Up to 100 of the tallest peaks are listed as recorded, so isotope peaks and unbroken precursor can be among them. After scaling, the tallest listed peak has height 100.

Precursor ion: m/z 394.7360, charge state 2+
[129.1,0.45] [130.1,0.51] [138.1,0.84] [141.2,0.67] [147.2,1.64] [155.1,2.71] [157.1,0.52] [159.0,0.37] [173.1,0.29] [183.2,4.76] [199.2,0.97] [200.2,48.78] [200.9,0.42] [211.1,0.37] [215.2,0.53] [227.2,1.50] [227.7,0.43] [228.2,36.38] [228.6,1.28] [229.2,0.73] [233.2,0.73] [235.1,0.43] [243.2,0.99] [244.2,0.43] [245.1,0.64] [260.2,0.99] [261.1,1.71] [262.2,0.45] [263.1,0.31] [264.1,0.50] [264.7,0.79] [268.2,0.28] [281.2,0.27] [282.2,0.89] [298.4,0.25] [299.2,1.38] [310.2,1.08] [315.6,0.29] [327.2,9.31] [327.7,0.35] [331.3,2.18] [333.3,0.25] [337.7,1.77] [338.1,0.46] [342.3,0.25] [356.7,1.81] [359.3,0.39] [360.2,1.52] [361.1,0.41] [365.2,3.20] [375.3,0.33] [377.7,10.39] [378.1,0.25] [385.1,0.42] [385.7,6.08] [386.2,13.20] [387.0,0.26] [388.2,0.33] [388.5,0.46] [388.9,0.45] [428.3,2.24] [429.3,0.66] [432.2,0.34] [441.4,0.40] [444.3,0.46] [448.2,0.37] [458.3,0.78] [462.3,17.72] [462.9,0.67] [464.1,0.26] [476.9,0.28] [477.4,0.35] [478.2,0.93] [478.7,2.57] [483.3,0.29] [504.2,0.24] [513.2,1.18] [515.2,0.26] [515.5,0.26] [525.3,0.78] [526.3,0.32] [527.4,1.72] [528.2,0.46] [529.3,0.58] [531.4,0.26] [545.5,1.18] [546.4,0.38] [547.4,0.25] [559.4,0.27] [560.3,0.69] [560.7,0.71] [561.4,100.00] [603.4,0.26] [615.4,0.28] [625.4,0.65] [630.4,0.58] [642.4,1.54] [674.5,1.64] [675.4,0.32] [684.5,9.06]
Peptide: NLVMALK
P(correct): 99%
Competing matches: -
Mods: none
Theoretical neutral mass: 787.4626 Da
Precursor mass error: -6.5 ppm
Intensity explained: 68%
From protein: Acetyl-CoA carboxylase (AB1Y20_014521, A0AB34IBJ9)
Precursor neutral mass: 787.457 Da
Order not shown by the fragments: N1-L2, A5-K7
Fragment assignments: 561.4 [y5], 200.2 [a2], 228.2 [b2], 462.3 [y4], 327.2 [b3], 385.7 [p-H2O²⁺], 331.3 [y3]

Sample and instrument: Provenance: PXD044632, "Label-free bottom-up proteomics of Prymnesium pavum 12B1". In terms of species, the sample is from Prymnesium parvum. Recorded for this sample: strain: 12B1; material: lyophilized cell pellet; extract: tryptic peptides (urea/SDS lysate). Digestion enzyme: trypsin. Which instrument and fragmentation? Orbitrap Fusion and CID. MS2 resolution: low (0.5 m/z tolerance).